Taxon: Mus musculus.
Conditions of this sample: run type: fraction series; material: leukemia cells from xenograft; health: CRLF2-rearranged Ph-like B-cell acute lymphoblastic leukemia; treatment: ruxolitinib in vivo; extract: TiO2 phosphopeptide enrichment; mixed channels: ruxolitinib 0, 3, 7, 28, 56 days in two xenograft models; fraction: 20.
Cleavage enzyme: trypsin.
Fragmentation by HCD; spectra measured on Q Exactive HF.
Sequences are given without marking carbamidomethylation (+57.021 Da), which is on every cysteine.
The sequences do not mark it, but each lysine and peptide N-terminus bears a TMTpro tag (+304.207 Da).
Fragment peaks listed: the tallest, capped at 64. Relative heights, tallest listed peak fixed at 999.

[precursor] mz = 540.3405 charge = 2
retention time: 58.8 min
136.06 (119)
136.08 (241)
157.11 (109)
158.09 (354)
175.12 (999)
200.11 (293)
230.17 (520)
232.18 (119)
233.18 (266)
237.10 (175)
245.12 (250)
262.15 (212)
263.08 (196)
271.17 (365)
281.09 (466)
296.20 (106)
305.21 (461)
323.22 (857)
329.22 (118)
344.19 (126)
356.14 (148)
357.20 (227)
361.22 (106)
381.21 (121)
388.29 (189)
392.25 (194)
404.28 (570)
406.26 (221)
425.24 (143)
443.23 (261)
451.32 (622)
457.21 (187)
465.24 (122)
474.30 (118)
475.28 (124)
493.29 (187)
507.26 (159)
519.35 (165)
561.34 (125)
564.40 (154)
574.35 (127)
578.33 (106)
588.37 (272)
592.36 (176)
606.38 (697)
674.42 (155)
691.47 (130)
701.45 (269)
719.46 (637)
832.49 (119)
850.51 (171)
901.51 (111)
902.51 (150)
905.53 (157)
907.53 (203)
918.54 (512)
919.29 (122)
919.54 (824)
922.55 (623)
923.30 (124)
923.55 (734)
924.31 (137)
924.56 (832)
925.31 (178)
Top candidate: TLSLVSR
Certainty: high
Precursor error: -0.6 ppm; Explained intensity: 30%; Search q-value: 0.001; Neutral mass: 1078.666 Da
Annotation: 175.12 y1, 262.15 y2, 361.22 y3, 474.30 y4, 561.34 y5, 674.42 y6, 406.26 b1, 519.35 b2, 606.38 b3, 719.46 b4, 157.11 y1-18, 158.09 y1-17, 245.12 y2-17, 344.19 y3-17, 588.37 b3-18, 701.45 b4-18, 691.47 a4, 305.21 whole tag